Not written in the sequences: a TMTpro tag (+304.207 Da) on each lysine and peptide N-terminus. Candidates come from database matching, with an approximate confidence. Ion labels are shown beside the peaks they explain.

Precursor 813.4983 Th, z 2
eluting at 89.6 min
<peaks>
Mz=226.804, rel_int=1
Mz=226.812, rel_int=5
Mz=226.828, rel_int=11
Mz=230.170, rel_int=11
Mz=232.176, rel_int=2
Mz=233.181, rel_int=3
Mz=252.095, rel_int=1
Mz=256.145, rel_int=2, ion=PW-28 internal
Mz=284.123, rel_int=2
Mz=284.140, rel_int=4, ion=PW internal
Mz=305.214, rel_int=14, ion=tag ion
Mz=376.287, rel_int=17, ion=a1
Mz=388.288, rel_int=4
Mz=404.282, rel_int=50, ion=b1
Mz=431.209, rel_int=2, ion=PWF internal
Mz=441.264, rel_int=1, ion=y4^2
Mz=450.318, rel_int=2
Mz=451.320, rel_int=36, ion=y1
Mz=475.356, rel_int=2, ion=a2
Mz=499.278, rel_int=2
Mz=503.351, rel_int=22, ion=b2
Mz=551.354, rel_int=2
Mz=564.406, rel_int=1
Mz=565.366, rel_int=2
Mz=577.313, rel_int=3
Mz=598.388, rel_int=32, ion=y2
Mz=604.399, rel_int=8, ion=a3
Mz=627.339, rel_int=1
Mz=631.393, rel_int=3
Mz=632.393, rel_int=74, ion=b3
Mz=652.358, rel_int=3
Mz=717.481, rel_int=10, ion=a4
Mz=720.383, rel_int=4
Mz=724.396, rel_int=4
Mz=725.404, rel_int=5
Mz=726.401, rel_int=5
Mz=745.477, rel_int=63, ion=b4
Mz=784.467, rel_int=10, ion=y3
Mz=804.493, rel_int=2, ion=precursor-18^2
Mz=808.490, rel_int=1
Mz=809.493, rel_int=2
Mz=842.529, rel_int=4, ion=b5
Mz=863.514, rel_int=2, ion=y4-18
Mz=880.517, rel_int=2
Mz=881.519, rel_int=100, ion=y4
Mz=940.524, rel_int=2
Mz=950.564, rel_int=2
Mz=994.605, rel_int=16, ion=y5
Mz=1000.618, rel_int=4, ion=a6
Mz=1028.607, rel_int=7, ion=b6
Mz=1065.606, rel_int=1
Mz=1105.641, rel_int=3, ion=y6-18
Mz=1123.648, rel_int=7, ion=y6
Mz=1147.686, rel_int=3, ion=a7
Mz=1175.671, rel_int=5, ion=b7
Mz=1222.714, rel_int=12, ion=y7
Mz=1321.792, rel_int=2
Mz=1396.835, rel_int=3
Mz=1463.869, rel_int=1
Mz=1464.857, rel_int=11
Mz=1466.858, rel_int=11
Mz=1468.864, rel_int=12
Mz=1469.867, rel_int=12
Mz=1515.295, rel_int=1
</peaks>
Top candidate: VVELPWFK 99%
Mods: only the fixed ones; Monoisotopic mass: 1624.9838 Da; Cleavages seen: 7 of 7; Source protein: 7-cyano-7-deazaguanine synthase (queC, Q6MKZ5); Organism: Bdellovibrio bacteriovorus; Observed mass: 1624.982 Da; Residues whose order the peaks leave open: none

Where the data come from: Organism of origin: Bdellovibrio bacteriovorus HD100. Sample conditions: strain: HD100 and K-12 MG1655; material: cell pellet; genotype: wild type; medium: Ca/HEPES buffer. Proteins were proteolysed with trypsin. Instrument used: Orbitrap Fusion Lumos.